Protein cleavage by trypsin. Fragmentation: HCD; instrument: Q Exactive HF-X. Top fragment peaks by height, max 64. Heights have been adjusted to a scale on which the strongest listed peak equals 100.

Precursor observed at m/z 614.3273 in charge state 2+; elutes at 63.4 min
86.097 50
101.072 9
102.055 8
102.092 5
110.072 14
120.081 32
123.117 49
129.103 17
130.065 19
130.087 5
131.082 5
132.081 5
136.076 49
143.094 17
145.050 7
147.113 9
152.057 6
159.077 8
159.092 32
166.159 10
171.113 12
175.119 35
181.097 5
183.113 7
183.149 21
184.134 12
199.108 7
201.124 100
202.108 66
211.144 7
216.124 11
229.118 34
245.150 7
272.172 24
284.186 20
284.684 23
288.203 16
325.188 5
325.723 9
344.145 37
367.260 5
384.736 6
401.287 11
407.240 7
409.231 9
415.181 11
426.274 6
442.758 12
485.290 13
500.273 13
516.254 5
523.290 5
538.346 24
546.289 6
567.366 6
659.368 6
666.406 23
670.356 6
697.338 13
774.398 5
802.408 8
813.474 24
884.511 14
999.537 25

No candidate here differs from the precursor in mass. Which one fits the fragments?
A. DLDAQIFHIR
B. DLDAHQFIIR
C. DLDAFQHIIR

C - DLDAFQHIIR. Matched b and y ion counts: 11 for A, 12 for B and 14 for C.

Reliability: firm
Fragment matches: 86.097: Imm-L/I, 101.072: Imm-Q, 110.072: Imm-H, 120.081: Imm-F, 175.119: y1, 201.124: a2, 229.118: b2, 288.203: y2, 344.145: b3, 401.287: y3, 407.240: y6++, 415.181: b4, 442.758: y7++, 500.273: y8++, 538.346: y4, 666.406: y5, 813.474: y6, 884.511: y7, 999.537: y8